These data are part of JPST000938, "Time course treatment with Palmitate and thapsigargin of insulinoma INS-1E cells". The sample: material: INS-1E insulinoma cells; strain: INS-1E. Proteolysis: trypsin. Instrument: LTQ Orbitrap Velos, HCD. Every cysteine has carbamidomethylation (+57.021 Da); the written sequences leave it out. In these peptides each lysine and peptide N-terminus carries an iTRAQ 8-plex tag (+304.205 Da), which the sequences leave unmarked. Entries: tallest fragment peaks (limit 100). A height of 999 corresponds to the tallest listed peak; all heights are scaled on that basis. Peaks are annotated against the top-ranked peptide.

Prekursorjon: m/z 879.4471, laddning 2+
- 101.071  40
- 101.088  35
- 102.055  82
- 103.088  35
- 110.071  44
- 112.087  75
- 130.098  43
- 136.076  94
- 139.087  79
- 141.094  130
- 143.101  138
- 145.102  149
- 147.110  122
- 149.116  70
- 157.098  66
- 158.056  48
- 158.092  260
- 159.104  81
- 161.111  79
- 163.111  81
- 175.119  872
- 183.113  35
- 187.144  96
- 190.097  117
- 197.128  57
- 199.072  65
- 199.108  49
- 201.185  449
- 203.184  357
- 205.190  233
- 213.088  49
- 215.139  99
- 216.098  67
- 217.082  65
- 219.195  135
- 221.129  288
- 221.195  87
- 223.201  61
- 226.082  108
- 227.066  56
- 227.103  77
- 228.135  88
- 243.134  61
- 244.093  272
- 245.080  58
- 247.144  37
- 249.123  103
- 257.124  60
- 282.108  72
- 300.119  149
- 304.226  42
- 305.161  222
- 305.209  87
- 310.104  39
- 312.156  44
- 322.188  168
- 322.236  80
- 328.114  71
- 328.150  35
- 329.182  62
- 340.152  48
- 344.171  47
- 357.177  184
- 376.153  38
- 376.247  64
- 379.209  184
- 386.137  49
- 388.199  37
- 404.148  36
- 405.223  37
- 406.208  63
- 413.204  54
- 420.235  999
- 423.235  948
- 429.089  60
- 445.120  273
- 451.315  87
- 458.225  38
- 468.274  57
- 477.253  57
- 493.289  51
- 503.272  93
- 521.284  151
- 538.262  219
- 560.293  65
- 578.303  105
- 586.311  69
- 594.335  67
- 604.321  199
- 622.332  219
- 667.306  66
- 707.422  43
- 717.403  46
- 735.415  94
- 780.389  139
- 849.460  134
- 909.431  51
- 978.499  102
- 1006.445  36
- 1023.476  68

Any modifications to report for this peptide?
No reportable modification.

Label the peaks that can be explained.
102.055 imm E | 112.087 imm R-NH3 | 158.092 y_1-NH3 | 175.119 y_1 | 187.144 int TI-CO | 197.128 int TI-H2O | 199.072 int DT-H2O | 215.139 int TI | 216.098 int NE-CO | 217.082 int DT | 221.129 int TF-CO | 226.082 int NE-H2O | 227.066 int ED-H2O | 228.135 int IN | 243.134 int EI | 244.093 int NE | 245.080 int ED | 249.123 int TF | 305.161 y_2-NH3 | 305.209 intact tag | 322.188 y_2 | 329.182 int TIN | 357.177 int INE | 405.223 y_3-H2O | 406.208 y_3-NH3 | 420.235 b_1 | 423.235 y_3 | 458.225 int TINE | 493.289 a_2 | 503.272 b_2-H2O | 521.284 b_2 | 538.262 y_4 | 594.335 a_3 | 604.321 b_3-H2O | 622.332 b_3 | 667.306 y_5 | 707.422 a_4 | 717.403 b_4-H2O | 735.415 b_4 | 780.389 y_6 | 849.460 b_5 | 909.431 y_7 | 978.499 b_6 | 1006.445 y_8-NH3 | 1023.476 y_8

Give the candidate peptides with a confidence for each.
DTTINEIEDTFR (prob. 0.99)